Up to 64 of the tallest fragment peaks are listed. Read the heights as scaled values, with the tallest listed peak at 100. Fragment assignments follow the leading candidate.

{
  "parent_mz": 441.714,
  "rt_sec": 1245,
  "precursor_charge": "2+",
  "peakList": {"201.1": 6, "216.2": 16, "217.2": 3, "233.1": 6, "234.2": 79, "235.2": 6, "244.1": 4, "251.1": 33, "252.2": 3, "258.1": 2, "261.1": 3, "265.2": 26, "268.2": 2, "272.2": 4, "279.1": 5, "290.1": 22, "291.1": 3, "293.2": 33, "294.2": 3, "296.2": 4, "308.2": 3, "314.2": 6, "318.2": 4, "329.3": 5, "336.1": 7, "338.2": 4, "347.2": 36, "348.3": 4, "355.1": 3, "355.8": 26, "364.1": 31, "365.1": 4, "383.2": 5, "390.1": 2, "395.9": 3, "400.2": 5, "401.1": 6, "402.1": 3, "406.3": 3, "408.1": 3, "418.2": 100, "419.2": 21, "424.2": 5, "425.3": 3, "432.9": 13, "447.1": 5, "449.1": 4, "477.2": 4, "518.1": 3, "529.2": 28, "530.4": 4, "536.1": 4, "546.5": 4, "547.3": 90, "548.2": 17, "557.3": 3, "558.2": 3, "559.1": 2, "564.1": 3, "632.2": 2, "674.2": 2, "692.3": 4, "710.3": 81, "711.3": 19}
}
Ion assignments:
234.2: y2+ +SK
347.2: y3+ +L
418.2: y4+ +A
547.3: y5+ +E
710.3: y6+ +Y
355.8: y6++
336.1: b3+ +GDY
536.1: b5+ +EA
216.2: y2-H2O+
400.2: y4-H2O+
529.2: y5-H2O+
265.2: y5-H2O++
692.3: y6-H2O+
447.1: b4-H2O+
518.1: b5-H2O+
308.2: a3+
432.9: precursor-H2O++
419.2: y4+ M+1
530.4: y5-H2O+ M+1
548.2: y5+ M+1
711.3: y6+ M+1
Sequence: GDYEALSK
Reliability: very high
Close rivals: -
Modifications: none
Molecular formula: C38H59N9O15
Calculated monoisotopic mass: 881.4131 Da
Intensity explained: 69%
Protein: Small ribosomal subunit protein uS14A (rpsN2, O31587)
Location: 31-38

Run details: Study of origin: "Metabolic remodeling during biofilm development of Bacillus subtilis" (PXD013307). Sample source (organism): Bacillus subtilis subsp. subtilis NCIB 3610 = ATCC 6051 = DSM 10. Proteolysis: trypsin. The peptide ions were fragmented by HCD. MS2 resolution: low (0.5 m/z tolerance).